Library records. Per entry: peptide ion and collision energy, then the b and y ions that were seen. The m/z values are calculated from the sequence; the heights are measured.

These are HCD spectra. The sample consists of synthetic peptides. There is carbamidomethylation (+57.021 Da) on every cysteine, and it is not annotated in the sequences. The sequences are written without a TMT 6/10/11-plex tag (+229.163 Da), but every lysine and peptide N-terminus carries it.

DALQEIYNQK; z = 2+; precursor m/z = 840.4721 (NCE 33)
345.1971 68 b_1
376.2757 50 y_1
416.2343 62 b_2
504.3343 35 y_2
529.3184 67 b_3
618.3773 46 y_3
657.3769 58 b_4
781.4406 77 y_4
786.4195 100 b_5
894.5247 41 y_5
899.5035 65 b_6
1023.5672 38 y_6
1062.5669 26 b_7
1151.6259 37 y_7
1176.6099 17 b_8
1264.7098 19 y_8
1304.6685 9 b_9
1335.7469 17 y_9

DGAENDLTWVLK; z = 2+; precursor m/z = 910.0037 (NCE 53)
345.1971 82 b_1
376.2757 36 y_1
402.2186 64 b_2
473.2557 52 b_3
489.3598 17 y_2
588.4282 5 y_3
602.2983 34 b_4
716.3412 22 b_5
831.3682 100 b_6
944.4523 8 b_7
1045.4999 3 b_8

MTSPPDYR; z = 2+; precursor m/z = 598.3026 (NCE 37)
175.1190 14 y_1
338.1823 100 y_2
361.2107 12 b_1
462.2584 11 b_2
549.2904 27 b_3
647.3148 6 y_5
734.3468 3 y_6
835.3945 6 y_7
858.4229 39 b_6
1021.4862 2 b_7

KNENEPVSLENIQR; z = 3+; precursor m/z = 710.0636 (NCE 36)
175.1190 33 y_1
294.2177 7 b_1^2+
303.1775 7 y_2
351.2392 10 b_2^2+
415.7604 30 b_3^2+
416.2616 13 y_3
472.7819 50 b_4^2+
528.2958 7 y_9^2+
530.3045 23 y_4
537.3032 97 b_5^2+
585.8296 50 b_6^2+
587.4281 7 b_1
635.3638 40 b_7^2+
659.3471 17 y_5
678.8798 33 b_8^2+
735.4219 17 b_9^2+
772.4312 13 y_6
799.9431 30 b_10^2+
830.5136 3 b_3
856.9646 33 b_11^2+
859.4632 57 y_7
913.5067 7 b_12^2+
944.5566 10 b_4
958.5316 20 y_8
977.5359 23 b_13^2+
1055.5844 100 y_9
1073.5991 20 b_5
1184.6270 13 y_10
1298.6699 13 y_11
1427.7125 3 y_12
1541.7554 7 y_13

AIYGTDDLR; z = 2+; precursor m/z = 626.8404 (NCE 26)
175.1190 9 y_1
288.2030 100 y_2
301.2073 8 b_1
403.2299 10 y_3
414.2914 9 b_2
577.3547 5 b_3
634.3762 2 b_4
676.3260 2 y_6
735.4238 2 b_5
839.3893 5 y_7
850.4508 12 b_6
952.4734 5 y_8
965.4777 79 b_7
1078.5618 4 b_8

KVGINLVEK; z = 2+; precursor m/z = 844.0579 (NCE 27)
376.2757 100 y_1
505.3183 61 y_2
542.3682 15 b_6^2+
587.4281 65 b_1
591.9023 14 b_7^2+
604.3867 14 y_3
656.4236 16 b_8^2+
686.4965 35 b_2
717.4708 11 y_4
743.5180 9 b_3
831.5137 28 y_5
856.6021 24 b_4
970.6450 9 b_5
1001.6193 38 y_7
1083.7290 17 b_6
1100.6876 40 y_8
1182.7975 28 b_7
1311.8401 41 b_8